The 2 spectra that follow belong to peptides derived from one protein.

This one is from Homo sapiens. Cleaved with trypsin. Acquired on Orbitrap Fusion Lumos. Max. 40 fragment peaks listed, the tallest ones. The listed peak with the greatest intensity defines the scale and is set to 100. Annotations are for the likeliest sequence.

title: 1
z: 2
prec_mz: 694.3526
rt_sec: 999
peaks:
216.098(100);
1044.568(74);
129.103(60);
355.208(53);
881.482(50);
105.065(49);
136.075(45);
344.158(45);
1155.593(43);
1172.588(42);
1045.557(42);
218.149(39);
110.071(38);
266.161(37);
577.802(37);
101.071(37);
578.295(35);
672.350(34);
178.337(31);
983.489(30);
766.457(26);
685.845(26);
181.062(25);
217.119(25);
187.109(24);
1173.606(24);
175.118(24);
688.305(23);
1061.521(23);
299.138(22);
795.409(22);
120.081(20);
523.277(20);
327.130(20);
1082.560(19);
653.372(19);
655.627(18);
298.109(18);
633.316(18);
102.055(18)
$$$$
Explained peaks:
| m/z | ion |
|---|---|
| 218.149 | y2 |
| 355.208 | y3 |
| 653.372 | y6 |
| 766.457 | y7 |
| 881.482 | y8 |
| 1172.588 | y10 |
| 216.098 | b2 |
| 344.158 | b3 |
| 1155.593 | y10-NH3 |
| 577.802 | y10-H2O++ |
| 578.295 | y10-NH3++ |
| 327.130 | b3-NH3 |
| 685.845 | precursor-NH3++ |
| 266.161 | int HK |
| 101.071 | imm. Q |
| 110.071 | imm. H |
| 136.075 | imm. Y |
First choice: SQQYDLNALHKA, firm

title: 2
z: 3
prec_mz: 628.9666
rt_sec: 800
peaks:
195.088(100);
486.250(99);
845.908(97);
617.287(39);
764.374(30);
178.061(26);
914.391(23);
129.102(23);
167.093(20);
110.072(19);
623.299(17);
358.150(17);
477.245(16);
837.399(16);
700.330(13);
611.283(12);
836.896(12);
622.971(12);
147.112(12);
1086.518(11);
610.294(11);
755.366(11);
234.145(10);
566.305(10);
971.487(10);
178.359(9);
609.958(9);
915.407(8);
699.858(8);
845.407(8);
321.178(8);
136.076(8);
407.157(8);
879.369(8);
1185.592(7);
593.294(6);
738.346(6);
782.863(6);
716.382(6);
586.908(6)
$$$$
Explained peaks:
| m/z | ion |
|---|---|
| 147.112 | y1 |
| 234.145 | y2 |
| 321.178 | y3 |
| 971.487 | y8 |
| 486.250 | y8++ |
| 1086.518 | y9 |
| 1185.592 | y10 |
| 593.294 | y10++ |
| 699.858 | y12++ |
| 764.374 | y13++ |
| 845.908 | y14++ |
| 609.958 | y15+++ |
| 195.088 | b2 |
| 358.150 | b3 |
| 914.391 | b8 |
| 782.863 | b13++ |
| 129.102 | y1-H2O |
| 477.245 | y8-H2O++ |
| 755.366 | y13-H2O++ |
| 836.896 | y14-H2O++ |
| 837.399 | y14-NH3++ |
| 167.093 | a2 |
| 622.971 | precursor-H2O+++ |
| 623.299 | precursor-NH3+++ |
| 407.157 | int YQ[Deamidated]N |
| 110.072 | imm. H |
| 136.076 | imm. Y |
| 610.294 | y15+++ 13C |
First choice: GHYQ[Deamidated]NVVDVREEHSSK, good; alternatively GHYQN[Deamidated]VVDVREEHSSK, speculative

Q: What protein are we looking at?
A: Semenogelin-2 (SEMG2, Q02383).

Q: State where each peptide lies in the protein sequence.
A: SQQYDLNALHKA (82-93), GHYQNVVDVREEHSSK (218-233).

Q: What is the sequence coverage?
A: They account for 28 of the protein's 582 residues (5%).